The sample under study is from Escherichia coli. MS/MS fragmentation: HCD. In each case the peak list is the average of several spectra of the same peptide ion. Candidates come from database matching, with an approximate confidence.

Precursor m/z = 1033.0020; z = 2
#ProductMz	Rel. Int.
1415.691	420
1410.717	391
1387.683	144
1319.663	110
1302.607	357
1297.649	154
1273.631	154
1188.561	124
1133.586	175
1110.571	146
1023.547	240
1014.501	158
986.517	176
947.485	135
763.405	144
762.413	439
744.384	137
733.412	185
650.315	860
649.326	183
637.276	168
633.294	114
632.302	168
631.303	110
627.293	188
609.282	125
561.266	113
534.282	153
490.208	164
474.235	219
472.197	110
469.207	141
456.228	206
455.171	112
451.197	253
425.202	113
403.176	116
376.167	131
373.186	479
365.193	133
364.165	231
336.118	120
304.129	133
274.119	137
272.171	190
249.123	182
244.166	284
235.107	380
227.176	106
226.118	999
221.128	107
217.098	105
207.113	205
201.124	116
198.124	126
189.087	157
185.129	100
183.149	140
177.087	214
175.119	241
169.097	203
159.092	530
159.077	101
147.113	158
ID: FSFSWPLWHNIPQFTSA
Estimated confidence: 0.99
Share of listed intensity explained: 48% | Taxon: Escherichia coli
Explained peaks: 159.077 is y2-H2O, 159.092 is Imm-W, 177.087 is y2, 207.113 is a2, 217.098 is b2-H2O, 235.107 is b2, 364.165 is b3-H2O, 365.193 is internal HNI, 373.186 is internal PQF, 425.202 is y4, 451.197 is b4-H2O, 469.207 is b4, 474.235 is internal PQFT, 534.282 is internal PLWH, 561.266 is internal PQFTS, 632.302 is y6-H2O, 633.294 is y6-NH3, 637.276 is b5-H2O, 650.315 is y6, 763.405 is y7, 1014.501 is y9, 1188.561 is b9, 1302.607 is b10, 1387.683 is a11, 1410.717 is y12, 1415.691 is b11